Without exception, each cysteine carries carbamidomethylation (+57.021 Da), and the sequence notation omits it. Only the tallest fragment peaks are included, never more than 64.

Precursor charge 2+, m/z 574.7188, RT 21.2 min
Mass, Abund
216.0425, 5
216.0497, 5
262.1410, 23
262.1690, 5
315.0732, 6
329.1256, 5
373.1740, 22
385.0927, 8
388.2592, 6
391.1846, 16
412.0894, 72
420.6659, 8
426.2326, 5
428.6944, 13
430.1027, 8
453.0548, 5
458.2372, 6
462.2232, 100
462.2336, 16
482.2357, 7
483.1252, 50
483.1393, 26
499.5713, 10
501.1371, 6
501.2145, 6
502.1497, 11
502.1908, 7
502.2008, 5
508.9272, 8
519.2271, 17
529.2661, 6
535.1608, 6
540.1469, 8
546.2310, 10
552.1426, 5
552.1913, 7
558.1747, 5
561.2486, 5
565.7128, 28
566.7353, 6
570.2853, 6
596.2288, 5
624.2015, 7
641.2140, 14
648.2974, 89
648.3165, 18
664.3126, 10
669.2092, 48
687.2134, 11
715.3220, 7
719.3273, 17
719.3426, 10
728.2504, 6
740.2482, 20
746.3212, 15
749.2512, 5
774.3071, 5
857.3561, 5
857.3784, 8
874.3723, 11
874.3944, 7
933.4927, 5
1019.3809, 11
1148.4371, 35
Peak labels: {"immonium Y(ph)": 216.0425, "y2": 262.1410, "internal-Y(+79.97)A": 315.0732, "y3-18": 373.1740, "y3": 391.1846, "b3-18": 412.0894, "b3": 430.1027, "y4": 462.2232, "b4-18": 483.1252, "b4": 501.1371, "internal-GY(+79.97)AW": 558.1747, "prec-18^2+": 565.7128, "y5": 648.2974, "b5-18": 669.2092, "b5": 687.2134, "y6": 719.3426, "b6-18": 740.2482, "y8": 1019.3809, "prec": 1148.4371}
Possible peptides:
1. EGY(+79.97)AWAEDK	99%
Chemical formula: C48H66N11O20P
Precursor mass error: +0.6 ppm
Intensity explained: 60%
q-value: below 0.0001
Taxon: Homo sapiens
Order not fixed by the main ion series: G2-Y3, D8-K9

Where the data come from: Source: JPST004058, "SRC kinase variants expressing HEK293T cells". Source organism: Homo sapiens. The sample: strain: HEK293T; material: cell lysate; extract: TiO2 phosphopeptide enrichment. The peptides come from proteins digested with trypsin.